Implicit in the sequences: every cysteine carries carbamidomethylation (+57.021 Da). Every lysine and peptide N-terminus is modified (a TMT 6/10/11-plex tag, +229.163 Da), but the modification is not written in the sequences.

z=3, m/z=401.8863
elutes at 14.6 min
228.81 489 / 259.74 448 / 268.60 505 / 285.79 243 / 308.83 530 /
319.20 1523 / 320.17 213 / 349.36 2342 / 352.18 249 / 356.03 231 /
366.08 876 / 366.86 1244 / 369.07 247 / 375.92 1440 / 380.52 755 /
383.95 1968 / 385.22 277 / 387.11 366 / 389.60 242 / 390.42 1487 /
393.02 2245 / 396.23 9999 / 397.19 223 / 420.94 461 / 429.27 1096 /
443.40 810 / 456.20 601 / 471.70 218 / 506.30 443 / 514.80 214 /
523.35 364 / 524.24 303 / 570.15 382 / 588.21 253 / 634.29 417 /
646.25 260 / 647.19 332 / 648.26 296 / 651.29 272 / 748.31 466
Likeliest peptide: LYQNHGSR
Est. probability: 99%
Modifications: only the fixed ones
Formula: C49[13C]4H83N16[15N]O15
Theoretical neutral mass: 1202.6359 Da
Precursor error: +1.0 ppm
Explained intensity: 42%
Source protein: Ubiquitin carboxyl-terminal hydrolase 29 (Usp29, Q9ES63)
Species: Mus musculus
Neutral mass: 1202.637 Da
Order taken from the database: L1-Y2, S7-R8
Identified fragments: 319.20: y3+ | 396.23: p-H2O+++ | 443.40: b5++ | 456.20: y4+ | 471.70: b6++ | 506.30: b2+ | 570.15: y5+ | 634.29: b3+ | 748.31: b4+

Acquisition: The sample material stems from Mus musculus. Protein digestion was performed with trypsin. Frag. method: CID. Fragment masses are of low resolution, good to about 0.5 m/z.